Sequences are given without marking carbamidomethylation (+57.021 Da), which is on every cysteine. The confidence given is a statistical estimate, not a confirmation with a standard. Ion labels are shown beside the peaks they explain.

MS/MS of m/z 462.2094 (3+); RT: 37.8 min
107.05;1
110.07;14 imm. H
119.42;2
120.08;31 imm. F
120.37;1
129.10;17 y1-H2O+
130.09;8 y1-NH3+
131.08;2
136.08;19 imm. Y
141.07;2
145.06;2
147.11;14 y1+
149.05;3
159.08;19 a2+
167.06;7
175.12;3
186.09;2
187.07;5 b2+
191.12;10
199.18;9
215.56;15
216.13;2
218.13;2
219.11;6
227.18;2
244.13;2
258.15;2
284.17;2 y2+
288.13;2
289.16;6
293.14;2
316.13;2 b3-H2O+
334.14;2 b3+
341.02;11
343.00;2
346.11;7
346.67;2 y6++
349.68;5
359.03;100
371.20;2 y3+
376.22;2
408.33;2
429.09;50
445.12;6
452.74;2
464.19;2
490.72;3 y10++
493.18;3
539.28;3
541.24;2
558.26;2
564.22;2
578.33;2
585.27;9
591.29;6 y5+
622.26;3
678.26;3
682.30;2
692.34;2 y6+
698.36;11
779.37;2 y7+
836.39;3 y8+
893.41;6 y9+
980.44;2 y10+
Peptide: DAFASGGSTGYSHK
Assignment confidence: high
Chemical formula: C59H85N17O22
Calculated mass: 1383.6055 Da
Mass error: +0.6 ppm
Matched intensity: 34%
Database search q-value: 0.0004
Protein match: NAD-glutamate dehydrogenase family protein (NAMH_0845, B9L9E1)
Observed mass: 1383.606 Da
Order taken from the database: D1-A2, G10-Y11

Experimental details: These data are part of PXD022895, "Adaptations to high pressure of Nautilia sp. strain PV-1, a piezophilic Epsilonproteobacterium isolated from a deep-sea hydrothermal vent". The biological source of the sample is Nautilia sp. PV-1. Sample details: strain: PV-1; material: cells; genome: NZ_CP026530. Protein digestion was performed with trypsin. Measurements were performed with Q Exactive HF as the instrument.